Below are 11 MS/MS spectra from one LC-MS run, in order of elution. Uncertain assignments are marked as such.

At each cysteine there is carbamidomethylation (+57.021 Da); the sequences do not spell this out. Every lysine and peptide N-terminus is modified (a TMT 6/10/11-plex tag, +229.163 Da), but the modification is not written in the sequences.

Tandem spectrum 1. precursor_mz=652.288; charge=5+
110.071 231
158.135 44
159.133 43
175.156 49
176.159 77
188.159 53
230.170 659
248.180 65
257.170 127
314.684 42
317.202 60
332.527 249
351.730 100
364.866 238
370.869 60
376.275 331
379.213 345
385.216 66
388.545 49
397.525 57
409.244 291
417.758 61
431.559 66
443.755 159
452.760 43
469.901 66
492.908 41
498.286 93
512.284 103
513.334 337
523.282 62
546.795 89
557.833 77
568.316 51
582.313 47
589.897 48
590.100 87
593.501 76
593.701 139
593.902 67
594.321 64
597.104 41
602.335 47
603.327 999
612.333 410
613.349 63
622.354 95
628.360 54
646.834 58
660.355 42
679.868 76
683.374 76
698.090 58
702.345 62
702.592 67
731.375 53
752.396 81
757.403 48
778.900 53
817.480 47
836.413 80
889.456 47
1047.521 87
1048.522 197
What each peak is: immonium H at 110.071, tag ion at 230.170, y2++ at 257.170, y3++ at 314.684, b2++ at 351.730, y1 at 376.275, b3++ at 409.244, b4-H3PO4++ at 443.755, b5-H3PO4++ at 512.284, y2 at 513.334, y5++ at 557.833, int(DEK) at 602.335, y6-H2O++ at 613.349, y6++ at 622.354, y3 at 628.360, y7++ at 679.868, int(EDEK) at 731.375, y4 at 757.403, y9-H3PO4++ at 778.900, b3 at 817.480, y10-H3PO4++ at 836.413
Suggested sequence: KDDS(+79.97)HS(+79.97)AEDS(+79.97)EDEKEDHK
Reliability: 90%
Modified residues: phosphorylation on S4, phosphorylation on S6 and phosphorylation on S10; Share of listed intensity explained: 39%; Species: Homo sapiens; Observed mass: 3256.404 Da

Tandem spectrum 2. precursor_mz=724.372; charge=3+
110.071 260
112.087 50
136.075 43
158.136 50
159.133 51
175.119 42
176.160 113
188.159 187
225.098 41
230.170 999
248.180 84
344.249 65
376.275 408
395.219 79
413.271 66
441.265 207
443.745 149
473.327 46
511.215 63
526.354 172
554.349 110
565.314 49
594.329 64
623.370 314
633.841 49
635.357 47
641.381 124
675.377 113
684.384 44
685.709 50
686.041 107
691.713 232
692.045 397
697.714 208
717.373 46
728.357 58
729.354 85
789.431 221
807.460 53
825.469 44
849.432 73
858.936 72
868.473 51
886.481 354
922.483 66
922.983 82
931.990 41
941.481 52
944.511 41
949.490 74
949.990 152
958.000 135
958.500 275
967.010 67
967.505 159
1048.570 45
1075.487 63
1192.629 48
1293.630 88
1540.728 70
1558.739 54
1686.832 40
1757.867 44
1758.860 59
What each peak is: immonium H at 110.071, immonium R-NH3 at 112.087, int(HS) at 225.098, tag ion at 230.170, y1 at 376.275, y6++ at 395.219, a2 at 413.271, b2 at 441.265, y7++ at 443.745, int(PPGGSD) at 511.215, a3 at 526.354, b3 at 554.349, y9++ at 565.314, b9-H3PO4++ at 594.329, b4-H2O at 623.370, y10++ at 633.841, y4 at 635.357, b4 at 641.381, p-H3PO4+++ at 691.713, p-H3PO4+++ iso1 at 692.045, y6 at 789.431, b6-H3PO4 at 807.460, b15-H3PO4++ at 849.432, y7-H2O at 868.473, y7 at 886.481, b7-H3PO4 at 944.511
Suggested sequence: PNISPS(+79.97)HSRPPGGSDK
Reliability: 70%
Close rivals: PNISPSHS(+79.97)RPPGGSDK 15%; PNIS(+79.97)PSHSRPPGGSDK 10%
Species: Homo sapiens; Observed mass: 2170.094 Da

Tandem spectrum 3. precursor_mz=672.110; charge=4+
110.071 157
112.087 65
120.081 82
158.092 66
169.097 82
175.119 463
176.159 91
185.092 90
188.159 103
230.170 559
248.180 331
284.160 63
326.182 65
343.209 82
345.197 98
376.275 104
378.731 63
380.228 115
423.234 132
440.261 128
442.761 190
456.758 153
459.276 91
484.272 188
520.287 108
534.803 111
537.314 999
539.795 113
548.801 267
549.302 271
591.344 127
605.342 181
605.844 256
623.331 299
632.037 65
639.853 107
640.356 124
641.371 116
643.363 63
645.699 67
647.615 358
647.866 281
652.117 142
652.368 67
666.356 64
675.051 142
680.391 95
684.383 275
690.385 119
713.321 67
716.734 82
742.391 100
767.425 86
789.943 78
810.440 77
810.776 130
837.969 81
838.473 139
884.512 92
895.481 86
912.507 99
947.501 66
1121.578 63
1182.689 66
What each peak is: immonium R-NH3 at 112.087, y1-NH3 at 158.092, y1 at 175.119, tag ion at 230.170, int(PVS) at 284.160, y3-NH3 at 326.182, y3 at 343.209, b1 at 345.197, y4-NH3 at 423.234, y4 at 440.261, b6++ at 456.758, b2-NH3 at 484.272, y5-NH3 at 520.287, y5 at 537.314, b8-H2O++ at 539.795, b8++ at 548.801, b8++ iso1 at 549.302, b9++ at 605.342, b9++ iso1 at 605.844, y10-H3PO4++ at 639.853, y10-H3PO4++ iso1 at 640.356, y6 at 666.356, b4-NH3 at 680.391, b5-NH3 at 767.425, y14-H3PO4++ at 837.969, y14-H3PO4++ iso1 at 838.473, a6 at 884.512, b6-NH3 at 895.481, b6 at 912.507
Suggested sequence: DRPVSQPSLVGS(+79.97)KEEPPPAR selected as M+1
Reliability: 99%
Modified residues: phosphorylation on S12; Share of listed intensity explained: 54%; Species: Homo sapiens; Observed mass: 2684.411 Da (M+1 peak)

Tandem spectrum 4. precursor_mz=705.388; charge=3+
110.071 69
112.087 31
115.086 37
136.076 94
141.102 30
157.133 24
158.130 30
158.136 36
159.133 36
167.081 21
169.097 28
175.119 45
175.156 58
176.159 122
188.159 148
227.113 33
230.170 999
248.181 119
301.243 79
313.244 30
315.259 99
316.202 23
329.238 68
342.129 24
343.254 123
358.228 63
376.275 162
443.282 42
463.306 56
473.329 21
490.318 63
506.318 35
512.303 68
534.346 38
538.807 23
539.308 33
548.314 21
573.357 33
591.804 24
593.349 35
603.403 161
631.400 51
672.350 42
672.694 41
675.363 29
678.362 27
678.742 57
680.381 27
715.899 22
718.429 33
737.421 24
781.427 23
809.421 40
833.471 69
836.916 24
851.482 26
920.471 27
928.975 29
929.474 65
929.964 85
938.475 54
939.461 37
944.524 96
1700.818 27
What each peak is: tag ion at 230.170, a1 at 301.243, b1 at 329.238, y1 at 376.275, b2 at 443.282, b3-H3PO4 at 512.303, y4 at 603.403, y5 at 718.429, y7 at 944.524
Suggested sequence: VNS(+79.97)TTKPEDGGLK selected as M+1
Reliability: 75%
Close rivals: VNSTT(+79.97)KPEDGGLK selected as M+1 10%; VNST(+79.97)TKPEDGGLK selected as M+1 10%
Species: Homo sapiens; Observed mass: 2113.142 Da (M+1 peak)

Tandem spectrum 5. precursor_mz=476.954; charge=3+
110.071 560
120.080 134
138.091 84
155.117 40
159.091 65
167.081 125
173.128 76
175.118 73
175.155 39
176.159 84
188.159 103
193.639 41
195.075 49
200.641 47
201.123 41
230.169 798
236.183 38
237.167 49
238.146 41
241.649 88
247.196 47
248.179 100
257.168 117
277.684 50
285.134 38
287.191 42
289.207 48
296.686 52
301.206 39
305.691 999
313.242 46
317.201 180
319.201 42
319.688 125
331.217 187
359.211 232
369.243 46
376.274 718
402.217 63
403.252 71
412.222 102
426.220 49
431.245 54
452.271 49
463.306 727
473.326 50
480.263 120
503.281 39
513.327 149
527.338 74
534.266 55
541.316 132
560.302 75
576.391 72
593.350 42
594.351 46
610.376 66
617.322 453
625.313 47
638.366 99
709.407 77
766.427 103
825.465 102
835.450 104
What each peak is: tag ion at 230.169, a1 at 331.217, b1 at 359.211, y1 at 376.274, y2 at 463.306, b3 at 541.316, y3 at 576.391, a4 at 610.376, b4 at 638.366, b5 at 709.407, b6 at 766.427, b7-H2O at 835.450
Suggested sequence: ELS(-18.01)PAGSISK
Reliability: 85%
Modified residues: dehydration on S3; Share of listed intensity explained: 38%; Species: Homo sapiens; Observed mass: 1427.840 Da

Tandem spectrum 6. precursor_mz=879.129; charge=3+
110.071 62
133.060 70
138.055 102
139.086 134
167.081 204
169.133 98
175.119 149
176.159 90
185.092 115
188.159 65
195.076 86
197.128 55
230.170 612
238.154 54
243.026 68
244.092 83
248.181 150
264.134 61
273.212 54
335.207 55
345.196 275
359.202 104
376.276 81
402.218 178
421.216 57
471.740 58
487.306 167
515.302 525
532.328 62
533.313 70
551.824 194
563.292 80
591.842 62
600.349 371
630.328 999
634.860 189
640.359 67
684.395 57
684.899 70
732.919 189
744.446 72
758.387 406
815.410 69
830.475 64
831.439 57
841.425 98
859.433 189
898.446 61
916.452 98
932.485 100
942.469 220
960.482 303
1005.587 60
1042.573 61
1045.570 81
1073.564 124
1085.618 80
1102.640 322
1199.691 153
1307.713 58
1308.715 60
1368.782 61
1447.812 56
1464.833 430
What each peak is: int(SP-H2O) at 167.081, int(PV-CO) at 169.133, y1 at 175.119, int(SP) at 185.092, int(PV) at 197.128, tag ion at 230.170, int(N(+0.98)Q) at 244.092, b1 at 345.196, y3 at 359.202, b2 at 402.218, a3 at 487.306, b3 at 515.302, y8++ at 551.824, y9-NH3++ at 591.842, y9++ at 600.349, b4 at 630.328, y10-H2O++ at 634.860, y11-H2O++ at 684.395, y11-H2O++ iso1 at 684.899, y12-H2O++ at 732.919, int(PSTTK) at 744.446, b5 at 758.387, b6-H3PO4 at 841.425, b7-H3PO4 at 942.469, y7 at 1005.587, y8-NH3 at 1085.618, y8 at 1102.640, y9 at 1199.691, y12-H2O at 1464.833
Suggested sequence: DGLN(+0.98)QT(+79.97)TIPVSPPSTTKPSR
Reliability: 85%
Modified residues: deamidation on N4 and phosphorylation on T6; Share of listed intensity explained: 69%; Species: Homo sapiens; Observed mass: 2634.365 Da

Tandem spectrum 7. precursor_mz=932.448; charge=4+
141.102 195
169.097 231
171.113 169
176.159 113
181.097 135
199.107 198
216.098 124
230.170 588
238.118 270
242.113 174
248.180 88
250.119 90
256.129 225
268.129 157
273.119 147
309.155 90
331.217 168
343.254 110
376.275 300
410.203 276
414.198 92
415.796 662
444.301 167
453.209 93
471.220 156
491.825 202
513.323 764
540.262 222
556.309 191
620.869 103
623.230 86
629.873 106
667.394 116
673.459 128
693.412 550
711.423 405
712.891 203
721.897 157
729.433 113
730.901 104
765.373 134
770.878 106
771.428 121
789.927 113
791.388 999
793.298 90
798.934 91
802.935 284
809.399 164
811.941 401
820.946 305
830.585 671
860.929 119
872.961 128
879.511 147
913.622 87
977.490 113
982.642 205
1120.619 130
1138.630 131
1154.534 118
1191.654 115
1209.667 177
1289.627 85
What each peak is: tag ion at 230.170, int(PAS-H2O) at 238.118, int(PAS) at 256.129, int(SQG) at 273.119, b1 at 331.217, y1 at 376.275, int(PTSQ) at 414.198, y3++ at 415.796, b2 at 444.301, int(PTSQG) at 471.220, b3-H3PO4 at 513.323, b5-H3PO4 at 711.423, y9-H3PO4++ at 770.878, b5-H2O at 791.388, b5 at 809.399, y3 at 830.585, b7-H3PO4 at 879.511, y4-H3PO4 at 913.622, b7 at 977.490, b10-H3PO4 at 1138.630, b11-H3PO4 at 1209.667, b11-H2O at 1289.627
Suggested sequence: TLS(+79.97)PTPASATAPTSQGIPTSDEES(+79.97)T(+79.97)PKK
Reliability: 40%
Close rivals: TLSPT(+79.97)PASATAPTSQGIPT(+79.97)SDEEST(+79.97)PKK 15%; TLSPT(+79.97)PASATAPTS(+79.97)QGIPTSDEEST(+79.97)PKK 10%; TLSPT(+79.97)PASATAPTSQGIPTS(+79.97)DEEST(+79.97)PKK 5%
Observed mass: 3725.763 Da

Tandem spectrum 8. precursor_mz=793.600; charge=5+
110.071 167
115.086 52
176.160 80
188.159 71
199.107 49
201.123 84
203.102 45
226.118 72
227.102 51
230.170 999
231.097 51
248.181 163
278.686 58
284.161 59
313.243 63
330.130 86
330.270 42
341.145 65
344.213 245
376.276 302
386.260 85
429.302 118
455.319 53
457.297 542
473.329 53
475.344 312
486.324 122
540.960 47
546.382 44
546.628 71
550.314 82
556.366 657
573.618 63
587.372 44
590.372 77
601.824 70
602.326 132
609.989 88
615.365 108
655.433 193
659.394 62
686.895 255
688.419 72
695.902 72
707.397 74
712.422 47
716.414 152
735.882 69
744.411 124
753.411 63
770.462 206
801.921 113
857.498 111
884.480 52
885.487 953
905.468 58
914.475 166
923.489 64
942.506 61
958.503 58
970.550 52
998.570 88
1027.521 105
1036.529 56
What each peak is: int(PE-CO) at 199.107, int(TE-CO) at 203.102, int(PQ) at 226.118, int(PE) at 227.102, tag ion at 230.170, int(TE) at 231.097, int(VDD) at 330.130, int(PQD) at 341.145, b1 at 344.213, y1 at 376.276, a2 at 429.302, int(KP) at 455.319, b2 at 457.297, y2 at 475.344, int(QK) at 486.324, b3 at 556.366, y11+++ at 573.618, y3 at 590.372, int(EQK) at 615.365, b4 at 655.433, y4-H3PO4 at 659.394, y9-H3PO4++ at 695.902, int(EQKP) at 712.422, y9-H2O++ at 735.882, y10-H3PO4++ at 753.411, b5 at 770.462, a6 at 857.498, b6 at 885.487, y13-H3PO4++ at 923.489, b7 at 998.570, y15-H3PO4++ at 1036.529
Suggested sequence: NIVVDDIT(+79.97)EQKPEPQDDGKSTES(+79.97)DVK selected as M+1
Reliability: 35%
Close rivals: NIVVDDITEQKPEPQDDGKS(+79.97)TES(+79.97)DVK selected as M+1 25%; NIVVDDITEQKPEPQDDGKST(+79.97)ES(+79.97)DVK selected as M+1 25%
Species: Homo sapiens; Observed mass: 3962.964 Da (M+1 peak)

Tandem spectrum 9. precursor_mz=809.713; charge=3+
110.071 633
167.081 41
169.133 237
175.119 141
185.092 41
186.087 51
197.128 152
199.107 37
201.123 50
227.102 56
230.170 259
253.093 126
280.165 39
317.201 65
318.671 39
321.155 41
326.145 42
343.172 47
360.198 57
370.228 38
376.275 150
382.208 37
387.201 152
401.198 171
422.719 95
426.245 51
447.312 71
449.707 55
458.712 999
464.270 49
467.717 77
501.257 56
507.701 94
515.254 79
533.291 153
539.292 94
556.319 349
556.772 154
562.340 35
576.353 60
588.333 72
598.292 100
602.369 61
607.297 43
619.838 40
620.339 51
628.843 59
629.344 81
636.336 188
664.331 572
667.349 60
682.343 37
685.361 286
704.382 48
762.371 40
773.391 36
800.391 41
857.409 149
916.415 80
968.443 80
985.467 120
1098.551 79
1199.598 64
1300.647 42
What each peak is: immonium H at 110.071, int(PV-CO) at 169.133, y1 at 175.119, int(QG) at 186.087, int(PV) at 197.128, int(EP-CO) at 199.107, int(EP) at 227.102, tag ion at 230.170, int(HD) at 253.093, b1 at 317.201, y3-NH3 at 343.172, y3 at 360.198, int(PVGQ) at 382.208, b5-H3PO4++ at 401.198, b6-H3PO4++ at 458.712, b2 at 464.270, b6++ at 507.701, b7-H3PO4++ at 515.254, b3-H3PO4 at 533.291, y5-NH3 at 539.292, y5 at 556.319, b4-H3PO4 at 664.331, y6-H2O at 667.349, y6 at 685.361, y7 at 800.391, y8 at 857.409, b6-H3PO4 at 916.415, y9-NH3 at 968.443, y9 at 985.467, y10 at 1098.551, y11 at 1199.598, y12 at 1300.647
Suggested sequence: SFS(+79.97)MHDLTTIQGDEPVGQR
Reliability: 99%
Modified residues: phosphorylation on S3; Share of listed intensity explained: 72%; Species: Homo sapiens; Observed mass: 2426.117 Da

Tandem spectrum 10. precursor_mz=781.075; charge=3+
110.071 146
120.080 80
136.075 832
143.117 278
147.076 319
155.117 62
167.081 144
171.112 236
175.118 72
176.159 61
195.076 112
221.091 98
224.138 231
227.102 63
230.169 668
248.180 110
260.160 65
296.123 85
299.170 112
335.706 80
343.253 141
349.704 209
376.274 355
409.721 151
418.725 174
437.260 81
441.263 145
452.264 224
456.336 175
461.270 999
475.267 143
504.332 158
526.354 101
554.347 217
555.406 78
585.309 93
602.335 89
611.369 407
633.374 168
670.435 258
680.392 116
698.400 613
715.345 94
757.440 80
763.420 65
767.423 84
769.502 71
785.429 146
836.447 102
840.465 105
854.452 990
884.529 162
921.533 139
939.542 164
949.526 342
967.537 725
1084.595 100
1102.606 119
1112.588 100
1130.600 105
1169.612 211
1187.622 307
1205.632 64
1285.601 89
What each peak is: tag ion at 230.169, b1 at 343.253, y1 at 376.274, b2 at 456.336, y2 at 504.332, b3 at 555.406, y3 at 633.374, b4 at 670.435, b5 at 769.502, b6 at 884.529
Suggested sequence: LLVDVDESTLS(+79.97)PEEQK selected as M+1
Reliability: 65%
Close rivals: LLVDVDES(+79.97)TLSPEEQK selected as M+1 15%; LLVDVDEST(+79.97)LSPEEQK selected as M+1 10%
Species: Homo sapiens; Observed mass: 2340.203 Da (M+1 peak)

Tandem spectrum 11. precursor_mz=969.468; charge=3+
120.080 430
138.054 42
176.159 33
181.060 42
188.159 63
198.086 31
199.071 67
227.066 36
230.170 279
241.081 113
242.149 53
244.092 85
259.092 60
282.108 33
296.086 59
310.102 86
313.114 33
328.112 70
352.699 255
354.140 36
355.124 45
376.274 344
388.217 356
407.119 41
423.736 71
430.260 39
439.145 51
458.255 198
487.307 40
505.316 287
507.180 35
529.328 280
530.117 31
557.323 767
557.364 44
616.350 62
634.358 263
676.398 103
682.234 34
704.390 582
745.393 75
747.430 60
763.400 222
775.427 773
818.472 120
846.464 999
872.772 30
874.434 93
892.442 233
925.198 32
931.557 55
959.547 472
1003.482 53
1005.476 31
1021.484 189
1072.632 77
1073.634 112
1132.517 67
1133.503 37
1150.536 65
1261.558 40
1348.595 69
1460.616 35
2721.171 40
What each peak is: tag ion at 230.170, y1 at 376.274, y2-H2O at 487.307, y2 at 505.316, y3-H2O at 616.350, y3 at 634.358, y4-H2O at 745.393, y4 at 763.400, y5-H2O at 874.434, y5 at 892.442, b5 at 931.557, y6-H2O at 1003.482, y6 at 1021.484
Suggested sequence: GKAESSNSSSSDDSSEEEEEK selected as M+1
Reliability: 85%
Close rivals: GKAESSN(+0.98)SSSSDDSSEEEEEK 5%
Modified residues: only the fixed ones; Share of listed intensity explained: 23%; Species: Homo sapiens; Observed mass: 2905.382 Da (M+1 peak)

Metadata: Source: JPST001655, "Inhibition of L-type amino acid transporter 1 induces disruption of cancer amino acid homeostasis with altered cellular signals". Sample from Homo sapiens. The sample: material: biliary tract cancer cells; strain: KKU-213; time: 30 min; extract: Fe(III)-IMAC phosphopeptide enrichment. Protease: trypsin. Instrument for these spectra: Q Exactive.